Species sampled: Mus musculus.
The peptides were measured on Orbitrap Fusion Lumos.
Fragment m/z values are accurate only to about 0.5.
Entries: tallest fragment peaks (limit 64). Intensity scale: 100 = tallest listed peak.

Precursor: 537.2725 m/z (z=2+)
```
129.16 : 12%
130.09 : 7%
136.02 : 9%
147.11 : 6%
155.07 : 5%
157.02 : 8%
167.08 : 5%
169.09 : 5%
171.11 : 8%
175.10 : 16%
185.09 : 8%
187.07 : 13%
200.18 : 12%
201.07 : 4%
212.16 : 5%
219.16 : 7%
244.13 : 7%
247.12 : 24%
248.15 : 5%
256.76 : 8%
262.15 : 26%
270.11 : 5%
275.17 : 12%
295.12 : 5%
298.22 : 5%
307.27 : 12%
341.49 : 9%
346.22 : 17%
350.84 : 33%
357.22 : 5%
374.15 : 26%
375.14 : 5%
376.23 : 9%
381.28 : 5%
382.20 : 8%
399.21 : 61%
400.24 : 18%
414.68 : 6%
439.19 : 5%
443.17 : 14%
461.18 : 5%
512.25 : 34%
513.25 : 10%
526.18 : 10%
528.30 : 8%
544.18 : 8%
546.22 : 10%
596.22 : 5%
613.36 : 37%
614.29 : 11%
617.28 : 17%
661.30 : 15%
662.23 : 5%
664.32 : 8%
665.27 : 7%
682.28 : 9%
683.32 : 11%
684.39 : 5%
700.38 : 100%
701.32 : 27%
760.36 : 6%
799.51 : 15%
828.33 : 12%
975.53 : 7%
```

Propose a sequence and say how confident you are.
[-17.0265]-QYVSTIHSR [secure, 99%]

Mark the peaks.
m/z 136.02: imm. Y
m/z 157.02: y1-H2O
m/z 175.10: y1
m/z 244.13: y2-H2O
m/z 247.12: a2
m/z 256.76: y4^2
m/z 262.15: y2
m/z 275.17: b2
m/z 298.22: y5-H2O^2
m/z 307.27: y5^2
m/z 346.22: a3
m/z 350.84: y6^2
m/z 357.22: b3-NH3
m/z 374.15: b3
m/z 375.14: b3 M+1
m/z 381.28: y3-H2O
m/z 382.20: y3-NH3
m/z 399.21: y3
m/z 443.17: b4-H2O
m/z 461.18: b4
m/z 512.25: y4
m/z 513.25: y4 M+1
m/z 528.30: p-H2O^2
m/z 544.18: b5-H2O
m/z 613.36: y5
m/z 614.29: y5 M+1
m/z 683.32: y6-NH3
m/z 684.39: y6-NH3 M+1
m/z 700.38: y6
m/z 701.32: y6 M+1
m/z 799.51: y7

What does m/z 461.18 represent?
Assignment for m/z 461.18: b4, i.e. the first 4 residues (QYVS), charge 1+.

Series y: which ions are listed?
y1, y2, y3, y4, y5, y6 and y7.

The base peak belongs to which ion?
The signal at m/z 700.38 corresponds to y6, namely the last 6 residues (STIHSR), charge 1+.

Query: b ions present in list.
b2, b3 and b4.